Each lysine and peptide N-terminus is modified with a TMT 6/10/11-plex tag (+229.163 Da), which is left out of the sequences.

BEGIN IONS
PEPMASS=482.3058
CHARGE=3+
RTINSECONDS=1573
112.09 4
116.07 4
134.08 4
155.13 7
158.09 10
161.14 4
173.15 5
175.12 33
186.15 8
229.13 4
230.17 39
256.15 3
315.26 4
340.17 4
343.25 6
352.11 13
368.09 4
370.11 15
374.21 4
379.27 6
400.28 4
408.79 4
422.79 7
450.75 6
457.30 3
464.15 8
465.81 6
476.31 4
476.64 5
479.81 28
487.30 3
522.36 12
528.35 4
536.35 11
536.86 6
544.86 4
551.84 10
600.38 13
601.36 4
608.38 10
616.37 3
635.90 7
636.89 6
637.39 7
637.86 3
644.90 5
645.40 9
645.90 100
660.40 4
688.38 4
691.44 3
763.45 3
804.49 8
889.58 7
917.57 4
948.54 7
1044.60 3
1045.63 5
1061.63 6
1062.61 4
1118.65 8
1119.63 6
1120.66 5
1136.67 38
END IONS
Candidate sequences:
1) LGKSNIQAR (99%)
PTMs: only the fixed ones
Formula: C57[13C]8H115N17[15N]2O17
Calculated monoisotopic mass: 1443.8927 Da
Precursor error: +2.0 ppm
Share of listed intensity explained: 36%
Bonds covered: 8 of 8
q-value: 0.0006
Stretches of unproven order: none
Assignments: 230.17 (tag ion), 175.12 (y1), 479.81 (b5++), 600.38 (b7++), 536.35 (b6++), 551.84 (y8++), 158.09 (y1-NH3), 422.79 (b4++), 635.90 (b8++), 343.25 (b1), 379.27 (b3++), 1045.63 (y7), 476.64 (precursor-H2O+++ 13C), 476.31 (precursor-H2O+++), 374.21 (y3), 315.26 (a1), 688.38 (y6), 400.28 (b2), 229.13 (y2-NH3), 112.09 (imm R-NH3), 487.30 (y4)

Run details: Species in the dataset: Homo sapiens and Rattus norvegicus. Digest: Arg-C. For these measurements the instrument was Orbitrap Fusion Lumos and fragmentation was done by HCD.